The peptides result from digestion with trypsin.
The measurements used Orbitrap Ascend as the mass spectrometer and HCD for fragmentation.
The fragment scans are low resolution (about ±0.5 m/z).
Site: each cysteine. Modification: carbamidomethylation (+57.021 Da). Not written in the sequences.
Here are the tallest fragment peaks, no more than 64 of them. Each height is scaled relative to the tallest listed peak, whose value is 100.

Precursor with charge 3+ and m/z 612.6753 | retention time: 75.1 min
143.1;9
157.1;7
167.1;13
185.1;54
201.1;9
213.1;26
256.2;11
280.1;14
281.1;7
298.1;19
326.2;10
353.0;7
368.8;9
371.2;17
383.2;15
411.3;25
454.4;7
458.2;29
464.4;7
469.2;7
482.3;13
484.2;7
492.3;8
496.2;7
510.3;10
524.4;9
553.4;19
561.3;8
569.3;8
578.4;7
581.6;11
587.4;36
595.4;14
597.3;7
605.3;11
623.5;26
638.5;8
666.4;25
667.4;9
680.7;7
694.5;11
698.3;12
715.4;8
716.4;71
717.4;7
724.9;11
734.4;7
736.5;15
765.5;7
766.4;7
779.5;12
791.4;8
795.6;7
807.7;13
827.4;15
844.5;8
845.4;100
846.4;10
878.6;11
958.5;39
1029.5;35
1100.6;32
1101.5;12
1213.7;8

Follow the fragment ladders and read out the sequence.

Precursor m/z 612.6753 at 3+ works out to 1835.004 Da neutral mass.

We read the y series from the C-terminus, starting from water plus a proton (19.018):
y ion 185.1: +166.1 = an open gap
y ion 371.2: +186.1 = W
y ion 458.2: +87.0 = S
y ion 587.4: +129.2 = E
y ion 716.4: +129.0 = E
y ion 845.4: +129.0 = E
y ion 958.5: +113.1 = L/I
y ion 1029.5: +71.0 = A
y ion 1100.6: +71.1 = A
y ion 1213.7: +113.1 = L/I
Step from the last y ion to MH+: 622.3 = an open gap

The b-ion series, read from the N-terminus, with a start of 1.007 (one proton):
b2 213.1: +212.1 = perhaps D + P, or L/I + V (order unknown)
b3 326.2: +113.1 = L/I
b5 510.3: +184.1 = perhaps A + L/I, or P + S (order unknown)
b6 623.5: +113.2 = L/I
b7 736.5: +113.0 = L/I
b9 878.6: +142.1 = perhaps A + A

Putting the steps together: [212.1]L[184.1]LLAALEEESW[166.1]. This is not a full sequence. Leu and Ile weigh the same, so both are written L.

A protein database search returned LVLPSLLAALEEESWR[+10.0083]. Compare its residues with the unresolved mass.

The gap of 212.1 is LV, calculated 212.152.
The gap of 184.1 is PS, calculated 184.085.
The gap of 166.1 is R[+10.0083], calculated 166.109.
The peptide's calculated mass is 1835.007 Da.

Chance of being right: 99%
Labelled peaks: y1-H2O at 167.1, y1 at 185.1, b2 at 213.1, b3 at 326.2, b7(2+) at 368.8, y2 at 371.2, y3 at 458.2, a5 at 482.3, b5-H2O at 492.3, b5 at 510.3, b11(2+) at 561.3, y4-H2O at 569.3, y4 at 587.4, b6 at 623.5, y5-H2O or y12-H2O(2+) at 698.3, y5 at 716.4, y5+i at 717.4, b7 at 736.5, y6-H2O at 827.4, y6 at 845.4, y6+i at 846.4, b9 at 878.6, y7 at 958.5, y8 at 1029.5, y9 at 1100.6, y9+i at 1101.5, y10 at 1213.7